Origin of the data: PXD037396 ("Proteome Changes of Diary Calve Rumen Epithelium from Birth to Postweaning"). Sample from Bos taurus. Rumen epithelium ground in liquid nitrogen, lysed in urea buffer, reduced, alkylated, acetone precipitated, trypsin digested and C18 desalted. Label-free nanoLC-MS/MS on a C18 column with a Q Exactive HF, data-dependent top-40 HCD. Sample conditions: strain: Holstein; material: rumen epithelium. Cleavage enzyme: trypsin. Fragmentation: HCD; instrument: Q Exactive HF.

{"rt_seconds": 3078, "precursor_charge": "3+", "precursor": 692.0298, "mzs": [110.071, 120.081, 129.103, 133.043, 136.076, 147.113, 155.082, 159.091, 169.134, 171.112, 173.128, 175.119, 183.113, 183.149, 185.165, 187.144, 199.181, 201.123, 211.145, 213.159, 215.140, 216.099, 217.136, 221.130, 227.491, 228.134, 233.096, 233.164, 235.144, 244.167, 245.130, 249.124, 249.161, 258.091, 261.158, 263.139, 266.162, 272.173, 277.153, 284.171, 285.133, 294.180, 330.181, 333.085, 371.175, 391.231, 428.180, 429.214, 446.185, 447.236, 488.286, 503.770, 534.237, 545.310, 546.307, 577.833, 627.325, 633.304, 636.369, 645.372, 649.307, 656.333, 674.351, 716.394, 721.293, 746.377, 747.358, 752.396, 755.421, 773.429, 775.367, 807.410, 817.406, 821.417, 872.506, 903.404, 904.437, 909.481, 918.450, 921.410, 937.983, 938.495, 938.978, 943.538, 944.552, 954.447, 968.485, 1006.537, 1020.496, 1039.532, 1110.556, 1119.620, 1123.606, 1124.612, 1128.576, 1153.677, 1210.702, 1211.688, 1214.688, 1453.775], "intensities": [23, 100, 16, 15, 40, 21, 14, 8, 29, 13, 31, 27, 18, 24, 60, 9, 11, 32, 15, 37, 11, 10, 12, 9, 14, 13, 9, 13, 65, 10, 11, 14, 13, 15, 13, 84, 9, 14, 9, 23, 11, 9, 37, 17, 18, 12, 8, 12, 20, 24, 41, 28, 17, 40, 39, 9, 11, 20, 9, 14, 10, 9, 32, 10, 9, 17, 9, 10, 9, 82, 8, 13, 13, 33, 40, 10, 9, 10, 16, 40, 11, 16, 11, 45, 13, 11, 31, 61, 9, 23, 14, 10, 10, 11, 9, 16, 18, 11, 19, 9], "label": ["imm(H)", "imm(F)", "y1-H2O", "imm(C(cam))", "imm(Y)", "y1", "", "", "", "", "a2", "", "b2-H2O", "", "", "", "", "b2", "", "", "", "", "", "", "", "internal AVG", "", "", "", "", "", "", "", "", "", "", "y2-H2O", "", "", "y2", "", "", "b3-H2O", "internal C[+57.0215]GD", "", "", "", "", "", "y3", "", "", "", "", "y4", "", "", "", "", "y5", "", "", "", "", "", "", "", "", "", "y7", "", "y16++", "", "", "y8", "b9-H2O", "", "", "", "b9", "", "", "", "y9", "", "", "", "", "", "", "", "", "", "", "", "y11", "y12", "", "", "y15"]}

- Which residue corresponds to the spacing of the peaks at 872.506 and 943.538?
  Between the peaks lies a gap of 71.032, matching alanine (A), for which the residue mass is 71.037.

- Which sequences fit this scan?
  VTFLC[+57.0215]GDAGPLAVGAVVYHK - confident, 99%

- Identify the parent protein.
  LanC-like protein 2 (LANCL2, A0AAF6DMH4), residues 140 to 159.